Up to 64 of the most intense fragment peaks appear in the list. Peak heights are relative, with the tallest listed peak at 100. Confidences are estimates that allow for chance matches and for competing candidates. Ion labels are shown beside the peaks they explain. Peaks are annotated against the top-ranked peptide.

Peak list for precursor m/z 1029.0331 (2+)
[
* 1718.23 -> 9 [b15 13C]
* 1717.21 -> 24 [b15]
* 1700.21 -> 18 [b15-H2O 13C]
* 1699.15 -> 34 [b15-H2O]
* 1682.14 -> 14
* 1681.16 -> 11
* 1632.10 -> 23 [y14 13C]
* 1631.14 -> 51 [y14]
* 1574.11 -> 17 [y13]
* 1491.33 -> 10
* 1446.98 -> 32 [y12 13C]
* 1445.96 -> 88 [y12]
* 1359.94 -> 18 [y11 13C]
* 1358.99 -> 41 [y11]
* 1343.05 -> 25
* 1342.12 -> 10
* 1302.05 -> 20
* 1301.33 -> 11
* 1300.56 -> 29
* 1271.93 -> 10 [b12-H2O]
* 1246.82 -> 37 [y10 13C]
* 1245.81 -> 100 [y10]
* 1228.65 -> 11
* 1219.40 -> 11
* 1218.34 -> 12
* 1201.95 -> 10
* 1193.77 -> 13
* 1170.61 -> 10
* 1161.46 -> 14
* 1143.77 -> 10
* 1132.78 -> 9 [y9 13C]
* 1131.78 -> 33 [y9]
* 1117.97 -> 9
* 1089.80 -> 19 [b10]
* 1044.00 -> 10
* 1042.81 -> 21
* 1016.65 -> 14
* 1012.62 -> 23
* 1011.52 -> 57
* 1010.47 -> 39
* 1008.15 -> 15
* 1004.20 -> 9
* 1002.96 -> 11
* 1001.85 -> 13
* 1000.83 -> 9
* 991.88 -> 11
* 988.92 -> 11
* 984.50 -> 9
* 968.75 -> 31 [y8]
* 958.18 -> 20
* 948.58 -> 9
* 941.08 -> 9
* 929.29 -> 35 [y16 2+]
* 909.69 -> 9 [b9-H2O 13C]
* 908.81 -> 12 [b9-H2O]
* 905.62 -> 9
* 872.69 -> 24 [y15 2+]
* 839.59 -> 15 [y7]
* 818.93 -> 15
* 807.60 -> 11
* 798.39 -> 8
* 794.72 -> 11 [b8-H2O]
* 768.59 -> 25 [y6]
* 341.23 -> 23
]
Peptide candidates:
  LSILGQSINYEAYTYPPK, probability 0.99
Molecular formula: C96H145N21O29
Monoisotopic mass: 2056.0517 Da
Precursor error: -0.0 ppm
Share of listed intensity explained: 55%
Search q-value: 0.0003

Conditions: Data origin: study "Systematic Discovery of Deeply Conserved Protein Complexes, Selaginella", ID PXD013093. Sample species: Selaginella moellendorffii. The sample: run type: fraction series; material: green tissue; extract: native protein extract, size exclusion chromatography; fraction: SEC fraction 30. For digestion, trypsin was used. Acquisition was done on Orbitrap Fusion Lumos. Fragment tolerance: 0.5 m/z.